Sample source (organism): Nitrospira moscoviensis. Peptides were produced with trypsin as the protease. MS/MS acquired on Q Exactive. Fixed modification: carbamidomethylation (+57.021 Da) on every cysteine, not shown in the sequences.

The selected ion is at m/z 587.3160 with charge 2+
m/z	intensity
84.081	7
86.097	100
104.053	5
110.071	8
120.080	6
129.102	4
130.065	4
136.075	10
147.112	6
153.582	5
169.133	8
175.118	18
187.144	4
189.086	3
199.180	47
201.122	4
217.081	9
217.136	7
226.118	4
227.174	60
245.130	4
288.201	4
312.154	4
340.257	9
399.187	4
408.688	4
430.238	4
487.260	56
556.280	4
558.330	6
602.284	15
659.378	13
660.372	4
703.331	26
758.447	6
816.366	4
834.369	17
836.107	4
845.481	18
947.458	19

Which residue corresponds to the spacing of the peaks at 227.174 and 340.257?
That is a gap of 113.083, so it matches leucine or isoleucine (L/I) (residue mass 113.084).

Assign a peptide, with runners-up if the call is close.
ILLMTN(deam)GPSAR
P(correct): 0.99

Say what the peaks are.
imm L/I 86.097, imm M 104.053, y1 175.118, int(TN(deam)-CO) 189.086, a2 199.180, int(TN(deam)) 217.081, int(LM-CO) 217.136, b2 227.174, int(LM) 245.130, b3 340.257, y8-H2O^2 408.688, y4 430.238, y5 487.260, y6 602.284, y7 703.331, y8-H2O 816.366, y8 834.369, y9 947.458

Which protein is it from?
ABC transporter, ATP-binding protein NrtD (NITMOv2_1273, A0A0K2G9Q5), residues 209 to 219.

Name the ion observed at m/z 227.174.
The peak at m/z 227.174 comes from b2, that is, the first 2 residues (IL), charge 1+.

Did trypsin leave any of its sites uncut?
None were missed.